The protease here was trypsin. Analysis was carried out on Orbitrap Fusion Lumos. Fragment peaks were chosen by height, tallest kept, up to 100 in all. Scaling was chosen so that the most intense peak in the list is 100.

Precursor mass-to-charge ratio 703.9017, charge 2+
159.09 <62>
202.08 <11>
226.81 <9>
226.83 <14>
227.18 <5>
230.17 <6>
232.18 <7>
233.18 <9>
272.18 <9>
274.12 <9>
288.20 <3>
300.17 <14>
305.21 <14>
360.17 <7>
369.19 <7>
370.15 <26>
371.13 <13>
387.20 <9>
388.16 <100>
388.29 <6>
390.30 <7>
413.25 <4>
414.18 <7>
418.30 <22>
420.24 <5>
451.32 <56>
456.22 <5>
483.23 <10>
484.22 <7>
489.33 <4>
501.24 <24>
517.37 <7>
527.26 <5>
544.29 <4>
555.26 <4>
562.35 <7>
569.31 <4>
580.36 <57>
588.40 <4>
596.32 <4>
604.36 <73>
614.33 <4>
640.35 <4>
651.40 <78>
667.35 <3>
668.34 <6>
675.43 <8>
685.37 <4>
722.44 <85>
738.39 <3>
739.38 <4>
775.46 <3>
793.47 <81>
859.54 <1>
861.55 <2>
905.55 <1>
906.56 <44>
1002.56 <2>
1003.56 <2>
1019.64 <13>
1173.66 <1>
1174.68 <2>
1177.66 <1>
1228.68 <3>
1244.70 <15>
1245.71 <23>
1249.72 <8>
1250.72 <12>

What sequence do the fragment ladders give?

The precursor has m/z 703.9017 and charge 2+, which gives a neutral mass of 1405.789 Da.

y series, read from the C-terminus, beginning at water plus a proton (19.018):
y1 451.32: +432.30 = K(+304.21)
y2 580.36: +129.04 = E
y3 651.40: +71.04 = A
y4 722.44: +71.04 = A
y5 793.47: +71.03 = A
y6 906.56: +113.09 = L/I
y7 1019.64: +113.08 = L/I
Interval from the last y ion to the full peptide (MH+): 387.16 = an unread stretch

The b series is read from the N-terminus and starts from a proton (1.007):
b2 202.08: +201.07 = a gap that could be N + S
b3 388.16: +186.08 = W
b4 501.24: +113.08 = L/I
b5 614.33: +113.09 = L/I
b6 685.37: +71.04 = A

Putting the steps together: (201.07 Da)WLLAAAEK[TMTpro]. This is not a full sequence. Leu and Ile weigh the same, so both are written L.

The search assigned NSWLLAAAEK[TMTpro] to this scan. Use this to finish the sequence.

Gap 201.07 -> NS (201.075)
Calculated mass 1405.789 Da; observed 1405.789 Da.

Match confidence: 0.99
Peak labels:
* 159.09 = imm. W
* 202.08 = b2
* 227.18 = int LL
* 272.18 = int WL-28
* 274.12 = int SW
* 300.17 = int WL
* 305.21 = cleaved tag
* 360.17 = a3
* 369.19 = int SWL-18
* 370.15 = b3-18
* 371.13 = b3-17
* 387.20 = int SWL
* 388.16 = b3
* 413.25 = int WLL
* 451.32 = y1
* 483.23 = b4-18
* 484.22 = b4-17
* 501.24 = b4
* 562.35 = y2-18
* 580.36 = y2
* 596.32 = b5-18
* 614.33 = b5
* 651.40 = y3
* 667.35 = b6-18
* 668.34 = b6-17
* 685.37 = b6
* 722.44 = y4
* 738.39 = b7-18
* 739.38 = b7-17
* 775.46 = y5-18
* 793.47 = y5
* 906.56 = y6
* 1019.64 = y7